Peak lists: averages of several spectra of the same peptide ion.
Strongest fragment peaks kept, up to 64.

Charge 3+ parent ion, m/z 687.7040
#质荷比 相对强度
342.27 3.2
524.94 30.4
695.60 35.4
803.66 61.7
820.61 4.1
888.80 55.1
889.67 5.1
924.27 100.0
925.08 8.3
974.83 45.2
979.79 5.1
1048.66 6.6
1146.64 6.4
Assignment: ITAGITDLIDVEFDVQRR [high]
Mods: none | Backbone bonds with an ion: 7 of 17
Explained peaks:
| m/z | ion |
|---|---|
| 524.94 | y8²⁺ |
| 695.60 | y11²⁺ |
| 803.66 | y13²⁺ |
| 820.61 | y6 |
| 888.80 | y15²⁺ |
| 924.27 | y16²⁺ |
| 974.83 | y17²⁺ |
| 1048.66 | y8 |
| 1146.64 | y9-NH3 |

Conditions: Taxon: Zea mays. Fragment ions were generated by HCD. Fragment m/z values are accurate only to about 0.5.